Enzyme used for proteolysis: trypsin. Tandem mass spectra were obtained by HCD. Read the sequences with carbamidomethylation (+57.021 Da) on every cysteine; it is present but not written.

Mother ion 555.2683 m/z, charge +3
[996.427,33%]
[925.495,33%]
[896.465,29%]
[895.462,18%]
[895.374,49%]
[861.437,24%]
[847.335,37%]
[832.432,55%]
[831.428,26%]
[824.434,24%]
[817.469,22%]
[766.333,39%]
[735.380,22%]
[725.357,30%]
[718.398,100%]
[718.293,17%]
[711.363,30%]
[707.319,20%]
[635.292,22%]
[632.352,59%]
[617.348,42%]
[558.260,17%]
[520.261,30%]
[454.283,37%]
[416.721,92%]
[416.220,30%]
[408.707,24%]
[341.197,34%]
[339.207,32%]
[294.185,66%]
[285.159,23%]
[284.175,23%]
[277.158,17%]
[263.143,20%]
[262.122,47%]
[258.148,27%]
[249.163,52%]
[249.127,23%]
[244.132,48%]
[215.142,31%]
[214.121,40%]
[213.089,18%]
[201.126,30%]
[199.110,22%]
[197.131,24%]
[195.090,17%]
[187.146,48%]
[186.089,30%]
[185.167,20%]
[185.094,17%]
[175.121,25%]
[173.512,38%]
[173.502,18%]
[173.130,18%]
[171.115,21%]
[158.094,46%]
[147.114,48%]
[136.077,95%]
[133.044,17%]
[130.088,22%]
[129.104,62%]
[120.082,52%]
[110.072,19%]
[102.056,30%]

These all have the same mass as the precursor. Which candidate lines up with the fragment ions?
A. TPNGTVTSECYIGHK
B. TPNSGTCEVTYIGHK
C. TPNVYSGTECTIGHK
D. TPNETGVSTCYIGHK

Option: B; peptide: TPNSGTCEVTYIGHK.

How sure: 99%
Labelled peaks:
imm(E) 102.056
imm(H) 110.072
y1-H2O 129.104
y1-NH3 130.088
imm(C(cam)) 133.044
imm(Y) 136.077
y1 147.114
a2 171.115
b2 199.110
y2 284.175
a3 285.159
y3 341.197
y4 454.283
b6 558.260
y5 617.348
b7 718.293
y6 718.398
y7 817.469
b8 847.335